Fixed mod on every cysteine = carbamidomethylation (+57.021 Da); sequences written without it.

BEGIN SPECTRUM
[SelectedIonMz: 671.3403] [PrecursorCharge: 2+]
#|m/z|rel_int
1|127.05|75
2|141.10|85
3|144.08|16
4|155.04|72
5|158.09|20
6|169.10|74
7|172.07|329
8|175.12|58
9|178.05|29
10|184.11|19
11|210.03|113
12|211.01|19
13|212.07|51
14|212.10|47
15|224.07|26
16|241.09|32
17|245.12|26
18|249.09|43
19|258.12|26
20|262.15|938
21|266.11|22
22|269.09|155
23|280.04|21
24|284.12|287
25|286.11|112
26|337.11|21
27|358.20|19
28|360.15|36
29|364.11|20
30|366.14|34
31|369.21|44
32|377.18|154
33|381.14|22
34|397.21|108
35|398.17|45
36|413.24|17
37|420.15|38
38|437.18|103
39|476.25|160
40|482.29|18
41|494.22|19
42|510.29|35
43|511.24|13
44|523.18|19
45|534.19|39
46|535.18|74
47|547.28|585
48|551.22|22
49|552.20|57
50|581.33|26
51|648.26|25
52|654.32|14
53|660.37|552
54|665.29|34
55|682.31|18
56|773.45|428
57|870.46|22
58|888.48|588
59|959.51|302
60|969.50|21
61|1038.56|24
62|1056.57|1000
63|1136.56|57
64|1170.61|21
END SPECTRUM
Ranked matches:
1. GNNPADLLAVDSR	99%
Mods: none | Calculated monoisotopic mass: 1340.6684 Da | Precursor mass error: -1.8 ppm | Cleavages seen: 11 of 12 | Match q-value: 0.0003 | Taxon: Homo sapiens
Marked peaks: {"y1": 175.12, "y2": 262.15, "y3": 377.18, "y4": 476.25, "y5": 547.28, "y6": 660.37, "y7": 773.45, "y8": 888.48, "y9": 959.51, "y10": 1056.57, "y11": 1170.61, "b2": 172.07, "b3": 286.11, "b7": 682.31, "y1-NH3": 158.09, "y2-NH3": 245.12, "y3-NH3": 360.15, "y8-H2O": 870.46, "y10-H2O": 1038.56, "b2-NH3": 155.04, "b3-NH3": 269.09, "b4-NH3": 366.14, "b5-NH3": 437.18, "b6-H2O": 551.22, "b6-NH3": 552.20, "b7-NH3": 665.29, "a2": 144.08, "a3": 258.12, "a7": 654.32, "internal PA-CO": 141.10, "internal PA": 169.10, "internal NP-CO": 184.11, "internal NP": 212.10, "internal PAD": 284.12, "internal PADL": 397.21, "internal NPAD": 398.17, "internal ADLL": 413.24, "internal PADLL": 510.29, "internal PADLLA": 581.33}

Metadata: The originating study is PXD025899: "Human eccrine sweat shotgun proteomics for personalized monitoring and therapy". Taxonomy: Homo sapiens. Sample details: material: eccrine sweat; clinical group: healthy. Cleaved with trypsin. MS instrument: Q Exactive Plus. The peak lists were processed by MaxQuant, which moves fragments of known charge to their 1+ m/z.